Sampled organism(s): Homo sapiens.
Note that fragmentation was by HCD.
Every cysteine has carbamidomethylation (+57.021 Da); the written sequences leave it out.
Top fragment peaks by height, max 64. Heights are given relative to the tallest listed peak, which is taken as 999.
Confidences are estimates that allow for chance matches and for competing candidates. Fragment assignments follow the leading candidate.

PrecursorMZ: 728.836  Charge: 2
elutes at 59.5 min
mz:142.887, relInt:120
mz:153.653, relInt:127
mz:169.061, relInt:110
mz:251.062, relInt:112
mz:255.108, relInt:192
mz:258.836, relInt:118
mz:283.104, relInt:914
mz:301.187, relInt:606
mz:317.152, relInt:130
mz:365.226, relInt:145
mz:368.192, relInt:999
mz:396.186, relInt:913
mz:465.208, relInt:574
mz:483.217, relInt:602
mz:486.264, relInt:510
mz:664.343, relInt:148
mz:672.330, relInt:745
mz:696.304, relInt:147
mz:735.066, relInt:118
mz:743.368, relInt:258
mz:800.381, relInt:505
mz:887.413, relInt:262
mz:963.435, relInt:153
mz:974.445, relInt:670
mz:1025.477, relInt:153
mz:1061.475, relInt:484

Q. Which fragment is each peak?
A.
169.061: b2
255.108: a4
283.104: b4
301.187: y3
368.192: a5
396.186: b5
465.208: b6-H2O
483.217: b6
486.264: y5
672.330: y7
696.304: b9-H2O
743.368: y8
800.381: y9
887.413: y10
974.445: y11
1061.475: y12

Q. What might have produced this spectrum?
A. [-17.0265]-QGGGLSSSGAGEGQGPK 0.99

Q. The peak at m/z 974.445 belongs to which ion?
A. The signal at m/z 974.445 corresponds to y11, namely the last 11 residues (SSGAGEGQGPK), charge 1+.

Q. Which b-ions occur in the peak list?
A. b2, b4, b5 and b6.

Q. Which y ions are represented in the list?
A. y3, y5, y7, y8, y9, y10, y11 and y12.